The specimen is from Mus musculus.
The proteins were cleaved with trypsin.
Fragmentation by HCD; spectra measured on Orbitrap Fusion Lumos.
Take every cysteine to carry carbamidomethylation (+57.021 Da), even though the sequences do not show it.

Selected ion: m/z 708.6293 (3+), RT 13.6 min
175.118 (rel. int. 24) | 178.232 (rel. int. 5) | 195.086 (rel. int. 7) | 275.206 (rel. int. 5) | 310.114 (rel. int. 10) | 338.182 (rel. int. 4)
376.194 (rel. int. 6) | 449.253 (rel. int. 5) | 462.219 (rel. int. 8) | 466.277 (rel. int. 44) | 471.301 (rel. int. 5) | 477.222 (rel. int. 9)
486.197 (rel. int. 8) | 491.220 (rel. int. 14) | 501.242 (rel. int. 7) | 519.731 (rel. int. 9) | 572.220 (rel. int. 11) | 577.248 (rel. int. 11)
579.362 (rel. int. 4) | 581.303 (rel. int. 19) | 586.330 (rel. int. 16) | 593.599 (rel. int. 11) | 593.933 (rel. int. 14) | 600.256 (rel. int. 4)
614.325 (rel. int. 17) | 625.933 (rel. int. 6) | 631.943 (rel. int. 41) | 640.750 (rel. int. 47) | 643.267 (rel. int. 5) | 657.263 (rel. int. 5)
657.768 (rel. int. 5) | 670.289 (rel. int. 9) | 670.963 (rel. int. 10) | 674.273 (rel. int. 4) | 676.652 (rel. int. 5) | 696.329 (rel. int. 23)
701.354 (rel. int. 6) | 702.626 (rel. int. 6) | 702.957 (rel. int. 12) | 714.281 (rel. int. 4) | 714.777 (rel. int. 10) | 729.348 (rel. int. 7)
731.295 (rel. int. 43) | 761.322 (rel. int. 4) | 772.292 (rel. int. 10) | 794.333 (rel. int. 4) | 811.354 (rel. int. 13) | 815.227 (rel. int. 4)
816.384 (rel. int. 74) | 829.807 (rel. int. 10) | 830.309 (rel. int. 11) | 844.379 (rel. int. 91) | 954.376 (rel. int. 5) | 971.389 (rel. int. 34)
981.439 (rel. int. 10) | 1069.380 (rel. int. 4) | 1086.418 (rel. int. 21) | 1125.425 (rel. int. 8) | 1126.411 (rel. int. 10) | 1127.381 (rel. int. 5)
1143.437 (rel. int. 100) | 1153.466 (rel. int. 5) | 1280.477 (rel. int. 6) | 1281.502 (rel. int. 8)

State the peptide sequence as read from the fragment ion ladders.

At charge 3+, a precursor m/z of 708.6293 gives a neutral mass of 2122.866 Da.

Reading the y ions from the C-terminus, with water plus a proton (19.018) as the start:
y1 175.118: +156.100 = R
y2 338.182: +163.064 = Y
y3 466.277: +128.095 = K
y4 581.303: +115.026 = D
y5 696.329: +115.026 = D
y6 811.354: +115.025 = D
y7 971.389: +160.035 = C(+57.02)
y8 1086.418: +115.029 = D
y9 1143.437: +57.019 = G
y10 1280.477: +137.040 = H
Delta mass, final y ion to intact peptide (MH+): 843.40 = an unresolved gap

b ladder from the N-terminus, baseline proton = 1.007:
b? 674.273: +673.266 = an unresolved gap
b? 731.295: +57.022 = G
b? 844.379: +113.084 = L/I
b? 981.439: +137.060 = H

What the steps support is {673.266}GLHGDCDDDKYR; they leave the rest open. Leu and Ile weigh the same, so both are written L.

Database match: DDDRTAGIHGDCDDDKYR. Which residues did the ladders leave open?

673.266: DDDRTA, 673.267 by calculation
Calculated mass 2122.861 Da; observed 2122.866 Da.

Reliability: secure
Peaks accounted for: 175.118 is y1; 195.086 is int. HG; 310.114 is int. HGD; 338.182 is y2; 449.253 is y3-NH3; 466.277 is y3; 486.197 is y7^2; 491.220 is b9^2; 519.731 is b10^2; 572.220 is y9^2; 577.248 is b11^2; 581.303 is y4; 593.599 is y15^3; 593.933 is y15^3 iso1; 631.943 is y16^3; 640.750 is y10^2; 657.263 is b12^2; 657.768 is b12^2 iso1; 670.289 is y17^3; 674.273 is b6; 696.329 is y5; 702.626 is parent-H2O^3; 702.957 is parent-NH3^3; 714.777 is b13^2; 731.295 is b7; 761.322 is y13^2; 772.292 is b14^2; 794.333 is y6-NH3; 811.354 is y6; 816.384 is a8; 829.807 is b15^2; 830.309 is b15^2 iso1; 844.379 is b8; 954.376 is y7-NH3; 971.389 is y7; 981.439 is b9; 1069.380 is y8-NH3; 1086.418 is y8; 1125.425 is y9-H2O; 1126.411 is y9-NH3; 1143.437 is y9; 1280.477 is y10